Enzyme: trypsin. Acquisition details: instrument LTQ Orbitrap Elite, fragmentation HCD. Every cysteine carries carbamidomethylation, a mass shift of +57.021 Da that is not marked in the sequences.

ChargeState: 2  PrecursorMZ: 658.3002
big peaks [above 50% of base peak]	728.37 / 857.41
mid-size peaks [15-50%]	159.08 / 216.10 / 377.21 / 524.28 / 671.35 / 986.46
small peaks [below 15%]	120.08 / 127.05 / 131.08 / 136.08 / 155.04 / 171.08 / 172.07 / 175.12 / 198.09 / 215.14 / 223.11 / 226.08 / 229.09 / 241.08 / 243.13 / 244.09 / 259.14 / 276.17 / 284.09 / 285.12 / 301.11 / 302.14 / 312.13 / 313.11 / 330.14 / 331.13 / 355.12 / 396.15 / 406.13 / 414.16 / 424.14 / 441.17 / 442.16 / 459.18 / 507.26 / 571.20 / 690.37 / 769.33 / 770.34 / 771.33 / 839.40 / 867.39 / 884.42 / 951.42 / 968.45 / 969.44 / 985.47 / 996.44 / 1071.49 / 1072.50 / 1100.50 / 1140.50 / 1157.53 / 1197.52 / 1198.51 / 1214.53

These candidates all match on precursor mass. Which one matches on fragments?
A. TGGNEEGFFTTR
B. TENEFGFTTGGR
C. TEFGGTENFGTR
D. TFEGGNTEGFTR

Choice A (TGGNEEGFFTTR). Number of matched b and y ions: 15 for A, 2 for B, 3 for C and 3 for D.

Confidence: firm
Assigned peaks: 120.08 (Imm-F), 131.08 (a2), 159.08 (b2), 172.07 (internal-GN), 175.12 (y1), 198.09 (b3-H2O), 216.10 (b3), 226.08 (internal-NE-H2O), 229.09 (internal-GGN), 244.09 (internal-NE), 259.14 (y2-NH3), 276.17 (y2), 301.11 (internal-GNE), 302.14 (a4), 312.13 (b4-H2O), 313.11 (b4-NH3), 330.14 (b4), 377.21 (y3), 441.17 (b5-H2O), 442.16 (b5-NH3), 459.18 (b5), 507.26 (y4-NH3), 524.28 (y4), 571.20 (b6-NH3), 671.35 (y5), 728.37 (y6), 839.40 (y7-H2O), 857.41 (y7), 968.45 (y8-H2O), 969.44 (y8-NH3), 986.46 (y8), 1100.50 (y9), 1140.50 (y10-NH3), 1157.53 (y10), 1197.52 (y11-NH3), 1214.53 (y11)